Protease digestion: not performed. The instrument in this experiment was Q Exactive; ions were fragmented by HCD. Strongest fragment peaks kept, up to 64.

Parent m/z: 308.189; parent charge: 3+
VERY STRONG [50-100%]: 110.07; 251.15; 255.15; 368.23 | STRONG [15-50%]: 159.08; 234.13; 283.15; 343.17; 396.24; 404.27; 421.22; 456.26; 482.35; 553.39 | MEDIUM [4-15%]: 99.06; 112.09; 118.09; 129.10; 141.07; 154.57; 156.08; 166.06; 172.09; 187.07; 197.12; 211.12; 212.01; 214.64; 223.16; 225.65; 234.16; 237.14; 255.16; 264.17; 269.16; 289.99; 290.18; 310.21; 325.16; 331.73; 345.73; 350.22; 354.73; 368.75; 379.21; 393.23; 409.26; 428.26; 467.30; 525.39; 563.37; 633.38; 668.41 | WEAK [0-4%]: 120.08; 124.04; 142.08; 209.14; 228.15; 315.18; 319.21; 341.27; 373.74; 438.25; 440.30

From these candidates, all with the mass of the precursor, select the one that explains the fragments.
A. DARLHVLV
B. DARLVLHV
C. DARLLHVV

DARLVLHV (B). b and y ions that find a matching peak: 8 for A, 11 for B and 8 for C.

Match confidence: near certain
What each peak is: 110.07: imm. H, 255.15: y2, 251.15: internal LH, 368.23: y3, 343.17: b3, 404.27: y7++, 159.08: a2, 456.26: b4, 482.35: internal RLVL, 368.75: y6++, 467.30: y4, 350.22: y3-H2O, 223.16: internal LH-CO, 428.26: a4, 172.09: b3++, 118.09: y1, 112.09: imm. R-NH3, 269.16: b5-H2O++, 668.41: b6, 237.14: y2-H2O, 325.16: b3-H2O, 187.07: b2, 315.18: a3, 440.30: internal ARLV, 438.25: b4-H2O, 228.15: internal AR